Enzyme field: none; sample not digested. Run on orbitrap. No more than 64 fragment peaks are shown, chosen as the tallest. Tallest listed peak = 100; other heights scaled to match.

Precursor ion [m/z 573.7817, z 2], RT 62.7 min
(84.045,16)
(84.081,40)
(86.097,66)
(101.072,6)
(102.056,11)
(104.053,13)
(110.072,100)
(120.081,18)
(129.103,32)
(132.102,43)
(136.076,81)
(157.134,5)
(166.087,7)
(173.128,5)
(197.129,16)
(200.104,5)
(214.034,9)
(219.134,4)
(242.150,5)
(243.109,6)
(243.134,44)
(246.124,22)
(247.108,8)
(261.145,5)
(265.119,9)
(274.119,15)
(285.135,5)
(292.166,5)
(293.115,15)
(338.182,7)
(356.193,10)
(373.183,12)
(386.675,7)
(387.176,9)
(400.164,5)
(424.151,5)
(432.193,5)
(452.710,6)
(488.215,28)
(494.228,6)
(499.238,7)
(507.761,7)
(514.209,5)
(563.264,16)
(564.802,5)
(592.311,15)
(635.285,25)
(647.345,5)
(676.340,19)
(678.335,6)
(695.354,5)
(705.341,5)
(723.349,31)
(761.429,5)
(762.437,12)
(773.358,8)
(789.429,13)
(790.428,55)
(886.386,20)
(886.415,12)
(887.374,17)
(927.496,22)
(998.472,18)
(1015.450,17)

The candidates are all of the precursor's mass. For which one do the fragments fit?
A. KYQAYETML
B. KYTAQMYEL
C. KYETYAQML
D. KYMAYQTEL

Result: B, KYTAQMYEL. b and y ions matched: 3 for A, 7 for B, 3 for C and 5 for D.

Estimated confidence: 0.99
Annotated peaks: imm. E-H2O = 84.045 | imm. K-NH3 = 84.081 | imm. L/I = 86.097 | imm. Q = 101.072 | imm. E = 102.056 | imm. M = 104.053 | y1+ = 132.102 | imm. Y = 136.076 | y2-H2O+ = 243.134 | y2+ = 261.145 | b2+ = 292.166 | internal-MYE = 424.151 | internal-TAQM = 432.193 | b5+ = 592.311 | a6+ = 695.354 | b6-H2O+ = 705.341 | b6+ = 723.349 | b7+ = 886.415 | b8+ = 1015.450